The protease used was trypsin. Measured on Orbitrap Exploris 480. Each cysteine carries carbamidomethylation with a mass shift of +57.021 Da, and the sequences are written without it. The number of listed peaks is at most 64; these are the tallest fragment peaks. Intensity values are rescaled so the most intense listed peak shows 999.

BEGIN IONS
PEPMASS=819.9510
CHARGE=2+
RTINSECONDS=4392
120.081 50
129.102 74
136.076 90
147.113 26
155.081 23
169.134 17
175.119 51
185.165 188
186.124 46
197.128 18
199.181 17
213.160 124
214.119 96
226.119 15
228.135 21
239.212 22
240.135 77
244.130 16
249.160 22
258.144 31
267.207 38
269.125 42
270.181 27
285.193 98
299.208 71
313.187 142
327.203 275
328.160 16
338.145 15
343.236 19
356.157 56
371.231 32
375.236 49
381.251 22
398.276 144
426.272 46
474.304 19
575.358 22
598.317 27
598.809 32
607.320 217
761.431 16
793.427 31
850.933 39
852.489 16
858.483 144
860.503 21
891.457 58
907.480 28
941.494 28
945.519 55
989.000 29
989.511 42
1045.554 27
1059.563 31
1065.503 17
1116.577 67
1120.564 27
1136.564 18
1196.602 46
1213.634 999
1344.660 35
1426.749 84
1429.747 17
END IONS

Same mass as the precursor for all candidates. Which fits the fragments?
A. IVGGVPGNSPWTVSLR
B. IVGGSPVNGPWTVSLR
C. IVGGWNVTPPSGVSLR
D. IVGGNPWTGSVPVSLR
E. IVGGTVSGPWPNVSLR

Candidate A, IVGGVPGNSPWTVSLR.

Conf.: almost certain, 99%
Matched peaks:
155.081	internal PG
169.134	internal VP-CO
175.119	y1
185.165	a2
197.128	internal VP
213.160	b2
214.119	internal VGG
269.125	internal PGN
270.181	b3
299.208	a4
313.187	internal VGGV
327.203	b4
356.157	internal PGNS
375.236	y3
398.276	a5
426.272	b5
474.304	y4
598.317	y11-H2O(2+)
598.809	y11-NH3(2+)
607.320	y11(2+)
761.431	y6
858.483	y7
945.519	y8
1059.563	y9
1116.577	y10
1196.602	y11-NH3
1213.634	y11
1426.749	y14
Likely co-fragmented peptide: GSLIIYLDKISHTQPEEITFR (3+, m/z 820.78): b3 258.144, b4 371.231, y7 891.457, y9 1120.564, y11 1344.660